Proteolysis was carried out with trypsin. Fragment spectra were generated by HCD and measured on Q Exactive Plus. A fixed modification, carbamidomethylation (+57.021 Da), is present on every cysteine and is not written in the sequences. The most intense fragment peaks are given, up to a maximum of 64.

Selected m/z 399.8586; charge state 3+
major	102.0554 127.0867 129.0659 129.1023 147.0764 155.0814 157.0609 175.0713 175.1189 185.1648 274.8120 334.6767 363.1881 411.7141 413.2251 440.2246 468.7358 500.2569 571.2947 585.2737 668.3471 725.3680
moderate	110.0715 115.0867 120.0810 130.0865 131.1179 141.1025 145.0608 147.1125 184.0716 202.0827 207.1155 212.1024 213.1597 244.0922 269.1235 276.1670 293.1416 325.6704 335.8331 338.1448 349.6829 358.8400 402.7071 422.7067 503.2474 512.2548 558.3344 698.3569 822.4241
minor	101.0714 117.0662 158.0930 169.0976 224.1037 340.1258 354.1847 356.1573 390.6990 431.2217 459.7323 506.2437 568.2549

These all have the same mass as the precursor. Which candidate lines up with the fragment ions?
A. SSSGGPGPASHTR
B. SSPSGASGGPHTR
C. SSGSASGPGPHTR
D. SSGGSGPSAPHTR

The answer is A. Matched b and y ions stand at 16 for A, 6 for B, 7 for C and 10 for D.

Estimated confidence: confident
Explained peaks: 175.1189 -> y1 | 276.1670 -> y2 | 413.2251 -> y3 | 207.1155 -> y3 2+ | 500.2569 -> y4 | 571.2947 -> y5 | 668.3471 -> y6 | 334.6767 -> y6 2+ | 725.3680 -> y7 | 363.1881 -> y7 2+ | 822.4241 -> y8 | 411.7141 -> y8 2+ | 440.2246 -> y9 2+ | 468.7358 -> y10 2+ | 512.2548 -> y11 2+ | 175.0713 -> b2 | 158.0930 -> y1-NH3 | 325.6704 -> y6-H2O 2+ | 354.1847 -> y7-H2O 2+ | 402.7071 -> y8-H2O 2+ | 431.2217 -> y9-H2O 2+ | 459.7323 -> y10-H2O 2+ | 503.2474 -> y11-H2O 2+ | 157.0609 -> b2-H2O | 244.0922 -> b3-H2O | 147.0764 -> a2 | 117.0662 -> int(SG-CO) | 127.0867 -> int(GP-CO) | 141.1025 -> int(PA-CO) | 145.0608 -> int(SG) | 155.0814 -> int(GP) | 169.0976 -> int(PA) | 184.0716 -> int(SGG-H2O) | 202.0827 -> int(SGG) | 212.1024 -> int(GGP) | 269.1235 -> int(GGPG) | 110.0715 -> immonium H